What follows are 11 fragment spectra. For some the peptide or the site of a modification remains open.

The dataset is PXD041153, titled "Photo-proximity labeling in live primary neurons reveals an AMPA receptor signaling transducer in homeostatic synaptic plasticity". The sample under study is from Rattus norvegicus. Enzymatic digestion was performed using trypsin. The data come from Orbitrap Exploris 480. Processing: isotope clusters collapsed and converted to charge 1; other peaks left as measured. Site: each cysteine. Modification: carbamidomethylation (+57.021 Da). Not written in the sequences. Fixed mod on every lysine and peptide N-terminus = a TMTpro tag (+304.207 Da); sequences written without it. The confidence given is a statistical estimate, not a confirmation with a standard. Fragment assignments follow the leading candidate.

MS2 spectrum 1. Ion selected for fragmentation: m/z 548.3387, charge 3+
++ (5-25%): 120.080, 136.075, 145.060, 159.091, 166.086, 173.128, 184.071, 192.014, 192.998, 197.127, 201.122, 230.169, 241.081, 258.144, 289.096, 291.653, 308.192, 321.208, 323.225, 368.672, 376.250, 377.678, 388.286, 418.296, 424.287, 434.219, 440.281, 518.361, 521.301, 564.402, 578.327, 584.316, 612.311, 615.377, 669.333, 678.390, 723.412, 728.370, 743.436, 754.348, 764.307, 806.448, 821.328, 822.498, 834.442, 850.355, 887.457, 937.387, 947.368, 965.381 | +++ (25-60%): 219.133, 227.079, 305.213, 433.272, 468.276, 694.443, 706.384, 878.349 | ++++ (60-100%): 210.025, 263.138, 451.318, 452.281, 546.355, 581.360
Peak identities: 451.318 -> y1; 564.402 -> y2; 468.276 -> b1; 581.360 -> b2; 694.443 -> b3; 822.498 -> b4; 440.281 -> a1; 136.075 -> Y immonium; 305.213 -> tag ion
Ranked matches:
1) YLLQEQLK (confidence 85%)

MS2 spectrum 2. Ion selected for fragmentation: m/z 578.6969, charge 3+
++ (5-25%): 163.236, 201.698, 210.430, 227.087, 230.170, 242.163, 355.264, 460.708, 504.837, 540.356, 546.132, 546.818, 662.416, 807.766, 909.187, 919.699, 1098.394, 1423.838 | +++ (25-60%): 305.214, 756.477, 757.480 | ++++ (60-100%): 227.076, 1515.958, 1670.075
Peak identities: -
Ranked matches: unknown

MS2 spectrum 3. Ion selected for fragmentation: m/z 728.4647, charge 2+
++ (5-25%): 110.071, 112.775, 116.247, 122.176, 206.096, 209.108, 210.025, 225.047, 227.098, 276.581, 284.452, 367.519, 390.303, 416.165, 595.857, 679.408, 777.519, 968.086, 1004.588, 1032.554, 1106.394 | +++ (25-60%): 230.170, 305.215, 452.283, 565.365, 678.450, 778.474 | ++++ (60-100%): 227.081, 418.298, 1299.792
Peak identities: 679.408 -> y3; 778.474 -> y4; 418.298 -> b1; 565.365 -> b2; 678.450 -> b3; 777.519 -> b4; 390.303 -> a1; 305.215 -> tag ion
Ranked matches:
1) LFLVNNK (confidence 60%)

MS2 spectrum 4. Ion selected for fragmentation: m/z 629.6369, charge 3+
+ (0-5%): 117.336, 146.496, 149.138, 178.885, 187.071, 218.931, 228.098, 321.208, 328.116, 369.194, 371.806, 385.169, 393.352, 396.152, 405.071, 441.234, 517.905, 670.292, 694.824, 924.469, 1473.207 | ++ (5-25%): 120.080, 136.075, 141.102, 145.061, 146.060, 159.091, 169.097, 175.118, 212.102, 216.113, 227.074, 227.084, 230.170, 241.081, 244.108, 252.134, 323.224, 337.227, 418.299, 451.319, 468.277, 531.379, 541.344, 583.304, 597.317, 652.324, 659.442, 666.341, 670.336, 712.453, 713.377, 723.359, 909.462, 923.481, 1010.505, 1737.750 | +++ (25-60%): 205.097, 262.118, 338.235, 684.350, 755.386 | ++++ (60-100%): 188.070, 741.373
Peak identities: -
Ranked matches: none found

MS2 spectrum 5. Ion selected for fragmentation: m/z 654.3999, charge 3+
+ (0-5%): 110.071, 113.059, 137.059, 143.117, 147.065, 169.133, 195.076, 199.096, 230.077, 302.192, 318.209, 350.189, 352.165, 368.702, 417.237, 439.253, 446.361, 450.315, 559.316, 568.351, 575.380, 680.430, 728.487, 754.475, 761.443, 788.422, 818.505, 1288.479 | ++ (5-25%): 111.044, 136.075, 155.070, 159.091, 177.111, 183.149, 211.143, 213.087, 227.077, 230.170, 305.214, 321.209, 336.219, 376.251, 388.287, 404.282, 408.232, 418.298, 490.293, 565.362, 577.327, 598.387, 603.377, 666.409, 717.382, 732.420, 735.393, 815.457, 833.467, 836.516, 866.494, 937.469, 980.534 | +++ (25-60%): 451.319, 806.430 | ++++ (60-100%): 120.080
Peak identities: -
Ranked matches: no reliable match

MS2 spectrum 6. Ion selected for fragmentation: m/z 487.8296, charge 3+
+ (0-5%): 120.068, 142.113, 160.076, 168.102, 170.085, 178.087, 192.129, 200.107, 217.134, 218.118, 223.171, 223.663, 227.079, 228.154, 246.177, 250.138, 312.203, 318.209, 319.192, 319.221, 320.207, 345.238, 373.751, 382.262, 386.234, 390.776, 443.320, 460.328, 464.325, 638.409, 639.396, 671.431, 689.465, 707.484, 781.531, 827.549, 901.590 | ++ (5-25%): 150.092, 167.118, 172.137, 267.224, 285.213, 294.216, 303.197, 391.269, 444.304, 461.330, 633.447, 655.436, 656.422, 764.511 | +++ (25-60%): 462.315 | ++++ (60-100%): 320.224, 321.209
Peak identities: -
Ranked matches: unassigned

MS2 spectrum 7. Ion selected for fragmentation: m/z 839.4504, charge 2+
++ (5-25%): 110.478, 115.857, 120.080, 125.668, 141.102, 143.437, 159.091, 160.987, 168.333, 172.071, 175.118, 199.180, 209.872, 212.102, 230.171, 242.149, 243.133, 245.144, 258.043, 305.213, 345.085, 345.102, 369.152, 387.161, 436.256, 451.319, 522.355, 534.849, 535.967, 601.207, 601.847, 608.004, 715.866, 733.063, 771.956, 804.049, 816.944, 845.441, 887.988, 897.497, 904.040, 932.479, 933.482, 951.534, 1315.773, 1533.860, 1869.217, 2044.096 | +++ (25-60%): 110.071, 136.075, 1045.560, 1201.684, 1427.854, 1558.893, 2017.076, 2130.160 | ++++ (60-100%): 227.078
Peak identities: -
Ranked matches: unknown

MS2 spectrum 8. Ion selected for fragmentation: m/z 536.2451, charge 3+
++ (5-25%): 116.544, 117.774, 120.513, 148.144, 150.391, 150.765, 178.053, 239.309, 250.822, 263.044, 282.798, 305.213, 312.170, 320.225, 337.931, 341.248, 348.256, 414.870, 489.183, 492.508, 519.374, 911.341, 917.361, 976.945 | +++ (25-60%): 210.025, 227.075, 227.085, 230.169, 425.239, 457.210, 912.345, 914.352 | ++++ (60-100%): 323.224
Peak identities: -
Ranked matches: none found

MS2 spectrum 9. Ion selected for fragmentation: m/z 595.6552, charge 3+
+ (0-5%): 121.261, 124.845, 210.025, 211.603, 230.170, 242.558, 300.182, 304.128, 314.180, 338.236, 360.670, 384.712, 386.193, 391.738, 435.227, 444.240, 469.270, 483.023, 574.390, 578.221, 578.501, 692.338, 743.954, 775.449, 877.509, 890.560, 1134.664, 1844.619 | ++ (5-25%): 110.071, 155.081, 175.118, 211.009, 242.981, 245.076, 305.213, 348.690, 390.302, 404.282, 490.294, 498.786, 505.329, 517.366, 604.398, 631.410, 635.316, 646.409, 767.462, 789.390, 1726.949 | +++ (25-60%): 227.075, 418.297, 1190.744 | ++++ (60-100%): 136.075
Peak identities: -
Ranked matches: no peptide assigned

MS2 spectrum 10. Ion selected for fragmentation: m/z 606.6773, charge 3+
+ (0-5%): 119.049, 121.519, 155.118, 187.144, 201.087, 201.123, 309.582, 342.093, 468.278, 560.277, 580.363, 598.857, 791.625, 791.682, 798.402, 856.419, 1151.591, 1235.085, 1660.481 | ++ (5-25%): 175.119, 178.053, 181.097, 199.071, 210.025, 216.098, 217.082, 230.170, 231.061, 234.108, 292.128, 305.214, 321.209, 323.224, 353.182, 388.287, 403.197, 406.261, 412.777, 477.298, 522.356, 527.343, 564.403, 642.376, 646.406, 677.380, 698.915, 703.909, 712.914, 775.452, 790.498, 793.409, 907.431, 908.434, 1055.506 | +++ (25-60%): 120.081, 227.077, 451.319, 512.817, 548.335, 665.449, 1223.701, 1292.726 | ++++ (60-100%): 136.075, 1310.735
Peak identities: -
Ranked matches: not identified

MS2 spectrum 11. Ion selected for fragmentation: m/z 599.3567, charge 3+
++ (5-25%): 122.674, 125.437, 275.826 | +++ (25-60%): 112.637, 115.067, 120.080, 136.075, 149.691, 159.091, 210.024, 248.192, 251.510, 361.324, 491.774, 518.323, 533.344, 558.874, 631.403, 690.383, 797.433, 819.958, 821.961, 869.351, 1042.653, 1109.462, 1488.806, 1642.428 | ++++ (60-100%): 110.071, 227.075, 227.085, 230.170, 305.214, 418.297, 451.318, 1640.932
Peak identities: -
Ranked matches: none found